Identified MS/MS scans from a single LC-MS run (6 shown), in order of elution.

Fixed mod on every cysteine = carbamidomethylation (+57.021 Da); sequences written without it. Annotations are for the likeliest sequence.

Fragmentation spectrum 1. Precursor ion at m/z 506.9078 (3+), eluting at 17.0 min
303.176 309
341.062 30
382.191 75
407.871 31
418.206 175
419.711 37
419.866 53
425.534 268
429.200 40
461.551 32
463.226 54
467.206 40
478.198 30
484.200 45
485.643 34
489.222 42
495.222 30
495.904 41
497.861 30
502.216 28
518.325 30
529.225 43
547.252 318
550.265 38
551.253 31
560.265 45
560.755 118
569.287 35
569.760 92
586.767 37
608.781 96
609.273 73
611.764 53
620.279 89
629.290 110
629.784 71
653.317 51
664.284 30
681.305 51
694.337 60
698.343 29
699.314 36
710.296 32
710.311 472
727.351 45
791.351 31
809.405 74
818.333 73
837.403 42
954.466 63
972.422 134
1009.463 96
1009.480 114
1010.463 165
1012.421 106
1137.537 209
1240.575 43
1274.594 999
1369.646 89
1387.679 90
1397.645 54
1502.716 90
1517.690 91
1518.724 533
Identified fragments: [(303.18, "y2"), (382.19, "b3"), (418.21, "y3"), (419.71, "y6^2"), (425.53, "y10^3"), (463.23, "y11^3"), (547.25, "y4"), (551.25, "b9^2"), (560.27, "y9-H2O^2"), (560.76, "y9-NH3^2"), (608.78, "b10^2"), (629.29, "y10-NH3^2"), (653.32, "a6"), (664.28, "b6-NH3"), (681.31, "b6"), (694.34, "y11^2"), (710.31, "y5"), (809.41, "b7"), (954.47, "b8-H2O"), (1009.46, "y8"), (1137.54, "y9"), (1274.59, "y10"), (1369.65, "y11-H2O"), (1387.68, "y11"), (1518.72, "p")]
Assignment: MIHQGNKYEDQR (near certain)
Chemical formula: C63H99N21O21S | Precursor error: -1.9 ppm | Backbone bonds with an ion: 9 of 11

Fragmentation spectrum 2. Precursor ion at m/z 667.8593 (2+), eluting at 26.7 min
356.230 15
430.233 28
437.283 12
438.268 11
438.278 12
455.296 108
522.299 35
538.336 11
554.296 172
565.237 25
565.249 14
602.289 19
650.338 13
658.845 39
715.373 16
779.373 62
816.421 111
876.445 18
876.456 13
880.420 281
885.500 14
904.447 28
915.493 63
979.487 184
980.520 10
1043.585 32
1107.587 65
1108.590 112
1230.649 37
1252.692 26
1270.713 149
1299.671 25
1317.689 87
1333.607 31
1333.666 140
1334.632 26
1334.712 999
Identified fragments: [(356.23, "b3"), (437.28, "b4-H2O"), (438.27, "b4-NH3"), (455.30, "b4"), (522.30, "y10-CH4SO^2"), (538.34, "b5-H2O"), (554.30, "y10^2"), (565.24, "y5"), (602.29, "y6-CH4SO"), (658.85, "p-H2O^2"), (715.37, "y7-CH4SO"), (779.37, "y7"), (816.42, "y8-CH4SO"), (880.42, "y8"), (885.50, "b8"), (915.49, "y9-CH4SO"), (979.49, "y9"), (1043.59, "y10-CH4SO"), (1107.59, "y10"), (1334.71, "p")]
Assignment: NIKVTITDM[+15.9949]AGR (near certain)
Chemical formula: C55H99N17O19S | Precursor error: +1.2 ppm | Backbone bonds with an ion: 6 of 11

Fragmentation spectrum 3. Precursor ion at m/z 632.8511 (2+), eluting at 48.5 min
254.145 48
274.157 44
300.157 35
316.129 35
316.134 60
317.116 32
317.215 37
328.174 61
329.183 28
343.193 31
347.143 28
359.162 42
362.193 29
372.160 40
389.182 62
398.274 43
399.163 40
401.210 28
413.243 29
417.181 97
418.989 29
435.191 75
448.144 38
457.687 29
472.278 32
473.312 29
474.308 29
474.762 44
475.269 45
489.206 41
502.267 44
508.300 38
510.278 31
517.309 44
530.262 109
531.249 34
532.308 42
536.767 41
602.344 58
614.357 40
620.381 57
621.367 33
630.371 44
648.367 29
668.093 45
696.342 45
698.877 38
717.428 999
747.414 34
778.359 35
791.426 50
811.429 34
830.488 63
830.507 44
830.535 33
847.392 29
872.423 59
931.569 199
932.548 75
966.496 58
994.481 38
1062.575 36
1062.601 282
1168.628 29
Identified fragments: [(316.13, "b3-H2O"), (317.22, "y3"), (398.27, "y4-H2O"), (417.18, "b4-H2O"), (435.19, "b4"), (473.31, "y5"), (530.26, "b5-H2O"), (620.38, "y6"), (717.43, "y7"), (830.51, "y8"), (931.57, "y9"), (1062.60, "y10")]
Assignment: TTMTIPFGVGLK (near certain)
Chemical formula: C58H97N13O16S | Precursor error: -1.6 ppm | Backbone bonds with an ion: 7 of 11

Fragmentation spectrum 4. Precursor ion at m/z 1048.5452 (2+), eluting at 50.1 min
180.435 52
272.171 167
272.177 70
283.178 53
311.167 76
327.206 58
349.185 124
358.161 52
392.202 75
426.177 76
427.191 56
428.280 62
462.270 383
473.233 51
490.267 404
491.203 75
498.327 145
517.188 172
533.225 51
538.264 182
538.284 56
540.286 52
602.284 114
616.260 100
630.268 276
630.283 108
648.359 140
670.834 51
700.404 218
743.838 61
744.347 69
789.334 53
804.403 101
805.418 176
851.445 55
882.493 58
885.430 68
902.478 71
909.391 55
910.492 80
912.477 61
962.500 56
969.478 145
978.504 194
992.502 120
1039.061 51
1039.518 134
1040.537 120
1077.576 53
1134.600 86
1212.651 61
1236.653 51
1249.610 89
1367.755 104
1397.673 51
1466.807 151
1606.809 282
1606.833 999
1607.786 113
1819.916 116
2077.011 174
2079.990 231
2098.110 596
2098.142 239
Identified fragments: [(272.17, "y2"), (462.27, "a5"), (490.27, "b5"), (700.40, "b7"), (962.50, "b9"), (978.50, "y8"), (1039.52, "p-H2O^2"), (1077.58, "y9"), (1134.60, "y10"), (1249.61, "y11"), (1606.83, "y14"), (1819.92, "y17")]
Assignment: IYGGVPIFDGVQSNYTIPR (very likely)
Chemical formula: C97H146N24O28 | Precursor error: +1.0 ppm | Backbone bonds with an ion: 8 of 18 | From protein: RagB/SusD family nutrient uptake outer membrane protein (D1632_13010, A0A3M7L919) | Species: Chryseobacterium nematophagum

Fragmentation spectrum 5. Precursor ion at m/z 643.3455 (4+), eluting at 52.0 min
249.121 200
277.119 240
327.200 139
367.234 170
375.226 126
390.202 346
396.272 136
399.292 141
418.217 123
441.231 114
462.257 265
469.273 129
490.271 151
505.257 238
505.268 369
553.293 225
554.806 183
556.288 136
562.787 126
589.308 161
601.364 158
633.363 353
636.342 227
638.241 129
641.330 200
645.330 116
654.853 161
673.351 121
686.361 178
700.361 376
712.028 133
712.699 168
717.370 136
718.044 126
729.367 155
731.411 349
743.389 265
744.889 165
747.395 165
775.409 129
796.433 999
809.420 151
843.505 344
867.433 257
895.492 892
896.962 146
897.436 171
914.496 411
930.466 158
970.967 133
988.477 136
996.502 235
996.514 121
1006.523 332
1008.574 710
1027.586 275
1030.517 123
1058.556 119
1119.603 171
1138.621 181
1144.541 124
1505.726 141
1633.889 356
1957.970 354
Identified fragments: [(367.23, "b4-H2O"), (553.29, "y4"), (686.36, "y11^2"), (700.36, "y5"), (729.37, "y19^3"), (743.39, "y12^2"), (796.43, "y6-NH3"), (867.43, "y14^2"), (914.50, "y7"), (988.48, "y17^2"), (1027.59, "y8"), (1957.97, "y17-H2O")]
Assignment: LVTAPLANGTFNTQDLTLFKDYK (very likely)
Chemical formula: C118H184N28O36 | Precursor error: +3.9 ppm | Backbone bonds with an ion: 9 of 22

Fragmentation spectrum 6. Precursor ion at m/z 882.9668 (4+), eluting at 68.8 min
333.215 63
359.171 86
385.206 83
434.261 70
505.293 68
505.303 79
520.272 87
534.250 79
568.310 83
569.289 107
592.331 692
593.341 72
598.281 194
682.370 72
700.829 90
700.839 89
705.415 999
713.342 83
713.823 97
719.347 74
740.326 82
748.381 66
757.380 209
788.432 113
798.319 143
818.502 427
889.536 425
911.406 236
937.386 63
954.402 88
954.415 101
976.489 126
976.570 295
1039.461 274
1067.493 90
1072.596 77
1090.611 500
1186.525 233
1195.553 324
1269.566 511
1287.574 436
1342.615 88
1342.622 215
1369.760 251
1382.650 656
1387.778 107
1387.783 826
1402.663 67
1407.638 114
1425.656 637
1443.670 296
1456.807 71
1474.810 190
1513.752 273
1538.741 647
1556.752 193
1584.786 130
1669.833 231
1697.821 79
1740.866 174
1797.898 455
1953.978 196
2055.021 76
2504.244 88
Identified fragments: [(333.22, "y3"), (385.21, "internal VTSP"), (434.26, "y4"), (505.30, "y5"), (592.33, "y6"), (705.42, "y7"), (788.43, "y16^2"), (818.50, "y8"), (889.54, "y9"), (937.39, "b9-NH3"), (954.42, "b9"), (976.57, "y10"), (1067.49, "b10"), (1072.60, "y11-H2O"), (1090.61, "y11"), (1195.55, "b11"), (1342.62, "b12"), (1369.76, "y14-H2O"), (1387.78, "y14"), (1425.66, "b13-H2O"), (1443.67, "b13"), (1456.81, "y15-H2O"), (1474.81, "y15"), (1538.74, "b14-H2O"), (1556.75, "b14"), (1669.83, "b15"), (1740.87, "b16"), (1953.98, "b18"), (2055.02, "b19")]
Assignment: GVPPCNNSQLQFTLLANVTSPTVNSAILSATSVK (near certain)
Chemical formula: C153H254N42O51S | Precursor error: +2.5 ppm | Backbone bonds with an ion: 20 of 33

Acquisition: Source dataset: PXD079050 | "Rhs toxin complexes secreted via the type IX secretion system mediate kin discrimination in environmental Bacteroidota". Sample species: Chryseobacterium nematophagum. Sample conditions: material: culture supernatant (secreted proteins); genotype: wild type; time: overnight culture; extract: TCA precipitation. The peptides result from digestion with trypsin. Analysis was carried out on timsTOF HT.